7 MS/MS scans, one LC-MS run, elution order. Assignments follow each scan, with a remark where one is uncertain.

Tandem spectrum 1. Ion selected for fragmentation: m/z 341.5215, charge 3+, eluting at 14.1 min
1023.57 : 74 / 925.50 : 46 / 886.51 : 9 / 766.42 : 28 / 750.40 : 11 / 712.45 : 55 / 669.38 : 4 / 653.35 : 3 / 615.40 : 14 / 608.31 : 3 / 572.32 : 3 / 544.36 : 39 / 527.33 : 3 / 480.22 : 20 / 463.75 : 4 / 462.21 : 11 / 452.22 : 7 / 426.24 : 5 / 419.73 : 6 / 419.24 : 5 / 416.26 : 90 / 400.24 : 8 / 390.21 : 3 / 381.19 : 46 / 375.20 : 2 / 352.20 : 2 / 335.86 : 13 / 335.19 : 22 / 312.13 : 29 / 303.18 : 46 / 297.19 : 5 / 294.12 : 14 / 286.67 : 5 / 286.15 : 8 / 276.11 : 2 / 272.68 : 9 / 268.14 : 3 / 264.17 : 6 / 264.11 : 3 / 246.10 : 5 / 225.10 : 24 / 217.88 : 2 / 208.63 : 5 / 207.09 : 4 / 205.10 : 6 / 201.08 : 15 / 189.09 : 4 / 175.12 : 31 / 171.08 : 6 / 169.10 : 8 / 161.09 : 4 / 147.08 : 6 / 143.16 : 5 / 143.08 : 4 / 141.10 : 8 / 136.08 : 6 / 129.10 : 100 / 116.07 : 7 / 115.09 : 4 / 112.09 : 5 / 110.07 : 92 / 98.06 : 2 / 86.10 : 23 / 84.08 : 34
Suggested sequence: unknown
Some peaks fit a peptide that may have been co-isolated: HSSPAKIQR, charge 3, m/z 341.86; its peaks: y1 175.12, b2 225.10, y2 303.18, b3 312.13, y3 416.26, b5 480.22, y4 544.36, b6 608.31, y5 615.40, y6 712.45, y8 886.51

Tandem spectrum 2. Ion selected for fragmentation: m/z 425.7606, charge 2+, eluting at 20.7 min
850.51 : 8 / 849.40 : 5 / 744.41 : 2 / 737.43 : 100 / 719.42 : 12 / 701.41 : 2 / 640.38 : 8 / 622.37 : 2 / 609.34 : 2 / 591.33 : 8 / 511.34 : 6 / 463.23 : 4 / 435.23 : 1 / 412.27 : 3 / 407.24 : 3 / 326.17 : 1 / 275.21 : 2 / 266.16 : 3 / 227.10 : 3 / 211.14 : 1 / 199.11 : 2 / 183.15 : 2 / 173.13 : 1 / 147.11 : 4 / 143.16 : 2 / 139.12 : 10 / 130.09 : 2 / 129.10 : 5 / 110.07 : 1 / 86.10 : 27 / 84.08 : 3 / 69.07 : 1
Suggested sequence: no confident match

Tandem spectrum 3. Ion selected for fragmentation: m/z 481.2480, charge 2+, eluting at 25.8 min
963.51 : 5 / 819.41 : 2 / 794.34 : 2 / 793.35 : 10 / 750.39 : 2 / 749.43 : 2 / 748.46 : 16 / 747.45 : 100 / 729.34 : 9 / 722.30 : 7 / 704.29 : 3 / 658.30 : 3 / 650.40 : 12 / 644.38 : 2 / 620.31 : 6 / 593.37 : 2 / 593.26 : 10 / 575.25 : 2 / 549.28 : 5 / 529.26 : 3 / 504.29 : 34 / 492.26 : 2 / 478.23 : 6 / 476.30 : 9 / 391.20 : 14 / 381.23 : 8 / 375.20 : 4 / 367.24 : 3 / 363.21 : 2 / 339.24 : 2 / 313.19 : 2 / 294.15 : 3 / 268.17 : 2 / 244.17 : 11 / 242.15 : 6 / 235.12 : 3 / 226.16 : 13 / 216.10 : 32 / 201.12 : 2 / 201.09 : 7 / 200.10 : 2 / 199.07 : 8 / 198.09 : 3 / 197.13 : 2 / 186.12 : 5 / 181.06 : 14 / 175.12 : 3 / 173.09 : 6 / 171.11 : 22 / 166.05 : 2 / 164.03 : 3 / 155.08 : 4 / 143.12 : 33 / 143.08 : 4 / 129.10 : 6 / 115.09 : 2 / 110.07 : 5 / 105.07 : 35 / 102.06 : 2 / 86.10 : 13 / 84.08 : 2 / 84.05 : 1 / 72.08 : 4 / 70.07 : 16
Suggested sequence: AAAGAAGPYGR, moderate, 65%
Interpreted peaks:
963.51 : 5 = ? / 819.41 : 2 = y9 / 794.34 : 2 = ? / 793.35 : 10 = ? / 750.39 : 2 = ? / 749.43 : 2 = ? / 748.46 : 16 = ? / 747.45 : 100 = ? / 729.34 : 9 = ? / 722.30 : 7 = ? / 704.29 : 3 = ? / 658.30 : 3 = ? / 650.40 : 12 = ? / 644.38 : 2 = ? / 620.31 : 6 = y6 / 593.37 : 2 = ? / 593.26 : 10 = ? / 575.25 : 2 = ? / 549.28 : 5 = y5 / 529.26 : 3 = ? / 504.29 : 34 = ? / 492.26 : 2 = y4 / 478.23 : 6 = ? / 476.30 : 9 = ? / 391.20 : 14 = ? / 381.23 : 8 = ? / 375.20 : 4 = ? / 367.24 : 3 = ? / 363.21 : 2 = ? / 339.24 : 2 = ? / 313.19 : 2 = ? / 294.15 : 3 = ? / 268.17 : 2 = ? / 244.17 : 11 = ? / 242.15 : 6 = ? / 235.12 : 3 = ? / 226.16 : 13 = ? / 216.10 : 32 = ? / 201.12 : 2 = ? / 201.09 : 7 = ? / 200.10 : 2 = ? / 199.07 : 8 = ? / 198.09 : 3 = ? / 197.13 : 2 = ? / 186.12 : 5 = a3 / 181.06 : 14 = ? / 175.12 : 3 = y1 / 173.09 : 6 = ? / 171.11 : 22 = ? / 166.05 : 2 = ? / 164.03 : 3 = ? / 155.08 : 4 = ? / 143.12 : 33 = ? / 143.08 : 4 = b2 / 129.10 : 6 = ? / 115.09 : 2 = a2 / 110.07 : 5 = ? / 105.07 : 35 = ? / 102.06 : 2 = ? / 86.10 : 13 = ? / 84.08 : 2 = ? / 84.05 : 1 = ? / 72.08 : 4 = ? / 70.07 : 16 = immonium P
Looks chimeric with: GLAEDSPKM[+15.9949], charge 2, m/z 482.23; its peaks: y1 166.05, b2 171.11, b3 242.15, y2 294.15, y3 391.20, y4 478.23, y5 593.26, y6 722.30, y7 793.35

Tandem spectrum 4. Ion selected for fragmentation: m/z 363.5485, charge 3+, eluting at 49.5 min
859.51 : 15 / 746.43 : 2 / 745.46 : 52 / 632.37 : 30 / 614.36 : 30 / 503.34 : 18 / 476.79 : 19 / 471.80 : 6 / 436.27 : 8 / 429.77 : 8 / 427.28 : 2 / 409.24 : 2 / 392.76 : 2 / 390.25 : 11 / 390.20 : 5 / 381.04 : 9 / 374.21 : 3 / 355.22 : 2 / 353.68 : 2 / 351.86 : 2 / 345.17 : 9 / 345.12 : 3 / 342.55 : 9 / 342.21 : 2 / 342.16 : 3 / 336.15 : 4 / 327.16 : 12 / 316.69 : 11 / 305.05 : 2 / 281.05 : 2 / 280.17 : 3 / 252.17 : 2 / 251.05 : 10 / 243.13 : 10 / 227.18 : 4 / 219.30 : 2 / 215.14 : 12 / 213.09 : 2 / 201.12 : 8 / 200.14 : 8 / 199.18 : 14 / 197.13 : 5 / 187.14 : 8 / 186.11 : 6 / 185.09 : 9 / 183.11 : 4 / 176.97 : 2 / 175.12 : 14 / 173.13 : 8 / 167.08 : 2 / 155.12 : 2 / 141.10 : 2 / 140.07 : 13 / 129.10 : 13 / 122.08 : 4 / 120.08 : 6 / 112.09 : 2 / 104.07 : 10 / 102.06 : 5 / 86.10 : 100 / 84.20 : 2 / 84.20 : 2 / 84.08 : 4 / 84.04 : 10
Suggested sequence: ETLLEISKR, strong, 90%
PTMs: none
Cleavages seen: 6 of 8
Taxon: Homo sapiens
Interpreted peaks:
859.51 : 15 = ? / 746.43 : 2 = ? / 745.46 : 52 = y6 / 632.37 : 30 = y5 / 614.36 : 30 = y5-H2O / 503.34 : 18 = y4 / 476.79 : 19 = ? / 471.80 : 6 = ? / 436.27 : 8 = ? / 429.77 : 8 = y7++ / 427.28 : 2 = ? / 409.24 : 2 = ? / 392.76 : 2 = ? / 390.25 : 11 = y3 / 390.20 : 5 = ? / 381.04 : 9 = ? / 374.21 : 3 = ? / 355.22 : 2 = ? / 353.68 : 2 = ? / 351.86 : 2 = ? / 345.17 : 9 = ? / 345.12 : 3 = ? / 342.55 : 9 = ? / 342.21 : 2 = ? / 342.16 : 3 = ? / 336.15 : 4 = ? / 327.16 : 12 = ? / 316.69 : 11 = y5++ / 305.05 : 2 = ? / 281.05 : 2 = ? / 280.17 : 3 = ? / 252.17 : 2 = y4++ / 251.05 : 10 = ? / 243.13 : 10 = LE internal / 227.18 : 4 = LL internal / 219.30 : 2 = ? / 215.14 : 12 = TL internal / 213.09 : 2 = b2-H2O / 201.12 : 8 = IS internal / 200.14 : 8 = ? / 199.18 : 14 = LL-CO internal / 197.13 : 5 = TL-H2O internal / 187.14 : 8 = TL-CO internal / 186.11 : 6 = ? / 185.09 : 9 = ? / 183.11 : 4 = IS-H2O internal / 176.97 : 2 = ? / 175.12 : 14 = y1 / 173.13 : 8 = IS-CO internal / 167.08 : 2 = ? / 155.12 : 2 = ? / 141.10 : 2 = ? / 140.07 : 13 = ? / 129.10 : 13 = ? / 122.08 : 4 = ? / 120.08 : 6 = ? / 112.09 : 2 = immonium R-NH3 / 104.07 : 10 = ? / 102.06 : 5 = a1 / 86.10 : 100 = immonium L/I / 84.20 : 2 = ? / 84.20 : 2 = ? / 84.08 : 4 = immonium K-NH3 / 84.04 : 10 = immonium E-H2O

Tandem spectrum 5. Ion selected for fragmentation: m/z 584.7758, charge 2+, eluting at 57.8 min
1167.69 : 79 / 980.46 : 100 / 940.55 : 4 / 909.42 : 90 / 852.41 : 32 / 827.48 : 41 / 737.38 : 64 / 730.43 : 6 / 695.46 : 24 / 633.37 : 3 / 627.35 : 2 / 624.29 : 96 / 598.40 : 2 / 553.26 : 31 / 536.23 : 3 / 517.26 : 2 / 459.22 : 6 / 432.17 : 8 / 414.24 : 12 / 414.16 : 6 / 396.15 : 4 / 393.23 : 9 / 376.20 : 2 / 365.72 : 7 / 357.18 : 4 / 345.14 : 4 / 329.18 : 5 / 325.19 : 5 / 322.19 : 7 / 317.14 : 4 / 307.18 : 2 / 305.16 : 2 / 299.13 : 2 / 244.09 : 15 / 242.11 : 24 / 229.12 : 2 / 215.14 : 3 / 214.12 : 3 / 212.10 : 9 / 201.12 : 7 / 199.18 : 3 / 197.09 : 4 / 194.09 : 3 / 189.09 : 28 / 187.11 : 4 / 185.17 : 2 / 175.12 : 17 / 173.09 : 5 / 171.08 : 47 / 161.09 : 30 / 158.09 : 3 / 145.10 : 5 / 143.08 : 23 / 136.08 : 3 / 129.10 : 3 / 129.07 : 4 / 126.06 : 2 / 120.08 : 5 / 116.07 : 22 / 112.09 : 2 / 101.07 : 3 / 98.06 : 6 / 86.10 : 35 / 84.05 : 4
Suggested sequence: no confident match

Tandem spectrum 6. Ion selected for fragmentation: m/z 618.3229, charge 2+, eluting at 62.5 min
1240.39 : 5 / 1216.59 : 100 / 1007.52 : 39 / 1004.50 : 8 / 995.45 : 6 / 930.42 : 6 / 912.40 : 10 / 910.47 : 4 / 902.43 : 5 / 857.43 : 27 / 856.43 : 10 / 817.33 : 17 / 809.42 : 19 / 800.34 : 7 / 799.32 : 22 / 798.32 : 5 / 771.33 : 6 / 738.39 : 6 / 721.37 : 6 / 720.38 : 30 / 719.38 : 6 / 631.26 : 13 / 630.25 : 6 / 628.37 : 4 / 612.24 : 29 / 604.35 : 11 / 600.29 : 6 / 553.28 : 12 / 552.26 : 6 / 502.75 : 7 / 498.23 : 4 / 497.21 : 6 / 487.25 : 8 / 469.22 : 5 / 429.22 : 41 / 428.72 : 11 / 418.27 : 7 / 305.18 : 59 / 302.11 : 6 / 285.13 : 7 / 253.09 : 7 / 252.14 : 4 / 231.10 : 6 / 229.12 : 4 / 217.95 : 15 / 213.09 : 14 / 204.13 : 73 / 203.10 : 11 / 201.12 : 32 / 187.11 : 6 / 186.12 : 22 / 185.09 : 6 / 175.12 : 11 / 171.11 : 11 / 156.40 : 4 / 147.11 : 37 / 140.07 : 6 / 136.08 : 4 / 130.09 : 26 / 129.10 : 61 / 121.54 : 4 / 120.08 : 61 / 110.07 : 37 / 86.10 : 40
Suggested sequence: no confident match
Some peaks fit a peptide that may have been co-isolated: ETFHDWITGK, charge 2, m/z 617.30; its peaks: y1 147.11, y2 204.13, b2 231.10, y3 305.18, y4 418.27, y5 604.35, y6 719.38, y7 856.43

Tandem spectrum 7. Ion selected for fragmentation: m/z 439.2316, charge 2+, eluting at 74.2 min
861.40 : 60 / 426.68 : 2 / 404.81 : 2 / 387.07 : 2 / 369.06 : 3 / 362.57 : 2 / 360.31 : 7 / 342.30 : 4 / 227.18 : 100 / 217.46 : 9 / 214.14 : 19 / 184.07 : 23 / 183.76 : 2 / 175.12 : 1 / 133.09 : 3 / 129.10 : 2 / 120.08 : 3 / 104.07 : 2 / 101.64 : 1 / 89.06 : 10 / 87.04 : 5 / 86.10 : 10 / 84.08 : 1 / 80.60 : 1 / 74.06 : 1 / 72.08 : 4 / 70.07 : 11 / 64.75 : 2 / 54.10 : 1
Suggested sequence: no reliable match

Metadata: Sample organism: Homo sapiens. Sample details: extract: MHC class I immunoprecipitated peptides. The samples were not digested with a protease. The instrument used was orbitrap.